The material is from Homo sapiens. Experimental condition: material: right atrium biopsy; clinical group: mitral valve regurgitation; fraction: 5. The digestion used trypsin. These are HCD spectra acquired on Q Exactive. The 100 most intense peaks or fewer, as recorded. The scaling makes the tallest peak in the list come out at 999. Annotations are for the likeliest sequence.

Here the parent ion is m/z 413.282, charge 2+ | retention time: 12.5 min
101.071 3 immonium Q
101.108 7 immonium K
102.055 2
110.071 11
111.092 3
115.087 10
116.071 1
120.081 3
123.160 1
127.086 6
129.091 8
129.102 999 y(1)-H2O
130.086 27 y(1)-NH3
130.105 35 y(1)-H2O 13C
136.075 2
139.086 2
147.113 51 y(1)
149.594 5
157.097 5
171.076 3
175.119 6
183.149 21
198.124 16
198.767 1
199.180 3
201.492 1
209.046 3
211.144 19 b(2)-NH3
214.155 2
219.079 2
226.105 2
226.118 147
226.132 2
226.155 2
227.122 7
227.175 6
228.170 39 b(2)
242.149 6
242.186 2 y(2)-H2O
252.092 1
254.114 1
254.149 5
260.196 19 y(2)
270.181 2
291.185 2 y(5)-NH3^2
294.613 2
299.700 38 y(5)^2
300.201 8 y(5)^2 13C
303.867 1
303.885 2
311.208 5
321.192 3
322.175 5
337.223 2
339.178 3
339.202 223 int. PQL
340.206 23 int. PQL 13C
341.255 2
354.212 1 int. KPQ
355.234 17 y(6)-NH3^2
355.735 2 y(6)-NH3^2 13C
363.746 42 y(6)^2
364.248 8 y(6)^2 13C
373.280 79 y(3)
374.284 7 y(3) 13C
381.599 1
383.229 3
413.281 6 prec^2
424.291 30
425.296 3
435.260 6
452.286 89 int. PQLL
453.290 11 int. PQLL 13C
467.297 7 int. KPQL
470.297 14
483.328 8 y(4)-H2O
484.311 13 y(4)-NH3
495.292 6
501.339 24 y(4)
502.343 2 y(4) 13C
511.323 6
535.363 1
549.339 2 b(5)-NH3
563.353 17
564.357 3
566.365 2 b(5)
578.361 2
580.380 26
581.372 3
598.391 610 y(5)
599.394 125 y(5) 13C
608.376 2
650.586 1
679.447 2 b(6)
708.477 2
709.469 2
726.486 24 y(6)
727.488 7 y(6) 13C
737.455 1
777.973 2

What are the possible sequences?
VKPQLLK (99%)

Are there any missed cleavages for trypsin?
The peptide contains none.